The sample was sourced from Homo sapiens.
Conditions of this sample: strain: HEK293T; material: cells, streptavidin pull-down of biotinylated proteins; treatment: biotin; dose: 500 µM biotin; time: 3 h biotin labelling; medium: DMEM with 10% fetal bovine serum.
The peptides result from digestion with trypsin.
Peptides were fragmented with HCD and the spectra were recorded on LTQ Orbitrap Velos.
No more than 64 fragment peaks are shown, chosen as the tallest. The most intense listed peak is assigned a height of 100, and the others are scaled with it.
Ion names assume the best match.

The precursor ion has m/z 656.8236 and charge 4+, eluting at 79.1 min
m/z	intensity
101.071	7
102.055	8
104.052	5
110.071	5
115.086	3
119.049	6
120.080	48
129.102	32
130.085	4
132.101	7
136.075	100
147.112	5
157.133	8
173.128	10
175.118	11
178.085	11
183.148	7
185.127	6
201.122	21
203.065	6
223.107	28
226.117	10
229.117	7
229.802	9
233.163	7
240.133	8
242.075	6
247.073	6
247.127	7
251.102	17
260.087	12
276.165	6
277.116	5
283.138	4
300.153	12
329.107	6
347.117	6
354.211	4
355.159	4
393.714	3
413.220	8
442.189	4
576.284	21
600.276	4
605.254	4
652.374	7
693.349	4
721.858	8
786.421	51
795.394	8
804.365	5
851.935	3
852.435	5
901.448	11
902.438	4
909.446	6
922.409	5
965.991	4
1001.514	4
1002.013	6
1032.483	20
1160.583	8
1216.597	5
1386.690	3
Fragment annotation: immonium Q = 101.071, immonium M = 104.052, immonium H = 110.071, immonium F = 120.080, immonium Y = 136.075, internal-IA-CO = 157.133, internal-SI-CO = 173.128, y1+ = 175.118, internal-IA = 185.127, internal-SI = 201.122, internal-SD = 203.065, a2+ = 223.107, internal-PQ = 226.117, internal-LD = 229.117, internal-SDG-H2O = 242.075, internal-MD = 247.073, b2+ = 251.102, internal-SDG = 260.087, y2+ = 276.165, internal-GPQ = 283.138, internal-ALD = 300.153, internal-SDGS = 347.117, internal-PQK = 354.211, y6++ = 393.714, y3+ = 413.220, y4+ = 576.284, internal-PQKMD = 600.276, b6-H2O+ = 605.254, y11++ = 693.349, y12++ = 721.858, y6+ = 786.421, y13++ = 795.394, y14++ = 851.935, y14++ iso1 = 852.435, y7+ = 901.448, y7+ iso1 = 902.438, y15++ = 909.446, b9+ = 922.409, y16++ = 965.991, y17++ = 1001.514, y17++ iso1 = 1002.013, y8+ = 1032.483, y9+ = 1160.583
Leading candidate: YSDGSIALDIFGPQKMDPIYHTR 0.99
PTMs: none; Formula: C118H178N30O36S; Theoretical neutral mass: 2623.2741 Da; Precursor error: -3.3 ppm; Share of listed intensity explained: 78%; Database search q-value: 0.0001; From protein: Tyrosine-protein phosphatase non-receptor type 13 (PTPN13, Q12923); Precursor neutral mass: 2623.265 Da